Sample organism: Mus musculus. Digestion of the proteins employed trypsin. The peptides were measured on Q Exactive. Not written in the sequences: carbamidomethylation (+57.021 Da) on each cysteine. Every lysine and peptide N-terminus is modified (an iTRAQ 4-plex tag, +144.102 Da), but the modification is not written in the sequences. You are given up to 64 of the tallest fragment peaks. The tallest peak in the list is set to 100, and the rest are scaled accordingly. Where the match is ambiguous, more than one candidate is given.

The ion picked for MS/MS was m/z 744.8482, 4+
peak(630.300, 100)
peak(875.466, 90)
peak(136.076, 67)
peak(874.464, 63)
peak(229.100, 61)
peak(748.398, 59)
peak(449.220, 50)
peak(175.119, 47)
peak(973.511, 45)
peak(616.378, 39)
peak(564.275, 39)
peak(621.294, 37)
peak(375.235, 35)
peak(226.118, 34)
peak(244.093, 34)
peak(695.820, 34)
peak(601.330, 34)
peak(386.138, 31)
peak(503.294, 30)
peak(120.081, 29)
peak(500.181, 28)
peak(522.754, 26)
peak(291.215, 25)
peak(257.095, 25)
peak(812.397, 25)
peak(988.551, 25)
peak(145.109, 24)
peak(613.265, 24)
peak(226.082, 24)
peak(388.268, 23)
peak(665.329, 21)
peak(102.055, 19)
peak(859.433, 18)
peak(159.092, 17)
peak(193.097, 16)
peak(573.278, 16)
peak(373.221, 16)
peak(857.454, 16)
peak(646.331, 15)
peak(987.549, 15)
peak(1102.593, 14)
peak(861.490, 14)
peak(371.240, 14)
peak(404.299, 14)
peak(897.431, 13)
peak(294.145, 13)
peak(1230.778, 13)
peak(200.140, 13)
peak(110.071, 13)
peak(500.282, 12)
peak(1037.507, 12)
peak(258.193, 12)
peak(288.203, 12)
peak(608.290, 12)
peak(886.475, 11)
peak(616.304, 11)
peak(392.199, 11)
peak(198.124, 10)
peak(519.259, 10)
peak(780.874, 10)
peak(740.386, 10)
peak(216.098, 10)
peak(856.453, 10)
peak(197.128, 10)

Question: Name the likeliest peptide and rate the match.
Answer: LDWSHNFTNMLGYTDPQFTELM(+15.99)R
Confidence in the match: almost certain, 99%
Other candidates: nothing close

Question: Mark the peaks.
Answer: y_1 at 175.119; y_4 at 564.275; y_5 at 665.329; y_6 at 812.397; y_8 at 1037.507; y_8^2+ at 519.259; b_1 at 258.193; b_2 at 373.221; b_4 at 646.331; b_5^2+ at 392.199; b_6 at 897.431; b_6^2+ at 449.220; b_7^2+ at 522.754; b_8^2+ at 573.278; b_9^2+ at 630.300; b_10^2+ at 695.820; b_12^2+ at 780.874; y_3-CH4SO at 371.240; y_4-CH4SO at 500.282; y_5-CH4SO at 601.330; y_6-CH4SO at 748.398; y_8-CH4SO at 973.511; b_9-H2O^2+ at 621.294; Imm-E at 102.055; Imm-H at 110.071; Imm-F at 120.081; Imm-Y at 136.076; Imm-W at 159.092; cleaved tag at 145.109

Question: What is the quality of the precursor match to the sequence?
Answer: -2.3 ppm, based on a calculated m/z of 744.8499.

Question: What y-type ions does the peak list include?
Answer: y1, y4, y5, y6 and y8.

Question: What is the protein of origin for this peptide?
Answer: Citrate synthase, mitochondrial (Cs, Q9CZU6), residues 234 to 256; number of other genes with the same peptide: 1.

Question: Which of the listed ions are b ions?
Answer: b1, b2, b4, b5, b6, b7, b8, b9, b10 and b12.